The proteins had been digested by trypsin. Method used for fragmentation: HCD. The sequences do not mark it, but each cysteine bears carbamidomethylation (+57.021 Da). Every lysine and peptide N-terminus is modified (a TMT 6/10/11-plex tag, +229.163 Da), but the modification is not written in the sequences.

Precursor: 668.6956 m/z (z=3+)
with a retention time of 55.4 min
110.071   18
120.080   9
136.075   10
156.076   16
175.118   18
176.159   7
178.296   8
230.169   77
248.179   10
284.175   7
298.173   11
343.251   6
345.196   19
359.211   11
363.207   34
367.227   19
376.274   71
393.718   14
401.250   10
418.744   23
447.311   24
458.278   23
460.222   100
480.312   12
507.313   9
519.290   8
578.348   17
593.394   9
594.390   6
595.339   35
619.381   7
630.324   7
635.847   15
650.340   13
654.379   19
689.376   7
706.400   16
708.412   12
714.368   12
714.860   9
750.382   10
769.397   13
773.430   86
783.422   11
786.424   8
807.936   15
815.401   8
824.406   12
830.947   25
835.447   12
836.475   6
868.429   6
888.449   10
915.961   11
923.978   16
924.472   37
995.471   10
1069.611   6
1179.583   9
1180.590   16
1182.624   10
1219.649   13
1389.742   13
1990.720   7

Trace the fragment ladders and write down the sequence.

Precursor m/z 668.6956, charge 3+, neutral mass 2003.065 Da.

The y ladder begins at 19.018 (water plus a proton) and is read from the C-terminus:
y1 376.274: +357.256 = K(+229.16)
y2 507.313: +131.039 = M
y3 654.379: +147.066 = F
y4 783.422: +129.043 = E
Beyond the last y ion, up to the whole peptide (MH+): 1220.65 = an unresolved gap

Stepping through the b ions from the N-terminus, beginning from a proton (1.007):
b1 359.211: +358.204 = E with the terminal +229.16
b2 458.278: +99.067 = V
b3 595.339: +137.061 = H
b4 708.412: +113.073 = L/I
b5 836.475: +128.063 = Q

From b 836.475, y 783.422 and the neutral mass: 385.18 = an unresolved gap

What the steps support is EVHLQ[385.18 Da]EFMK; they leave the rest open. L = Leu or Ile.

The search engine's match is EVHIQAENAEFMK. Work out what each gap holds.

AENA weighs 385.160, for the gap of 385.18.
Calculated mass 2003.055 Da; observed 2003.065 Da.

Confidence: 90%
Annotation:
| m/z | ion |
|---|---|
| 376.274 | y1 +K |
| 507.313 | y2 +M |
| 654.379 | y3 +F |
| 783.422 | y4 +E |
| 359.211 | b1 +E |
| 458.278 | b2 +V |
| 595.339 | b3 +H |
| 298.173 | b3^2+ |
| 708.412 | b4 +I |
| 836.475 | b5 +Q |
| 418.744 | b5^2+ |
| 110.071 | H immonium |
| 120.080 | F immonium |
| 230.169 | whole tag |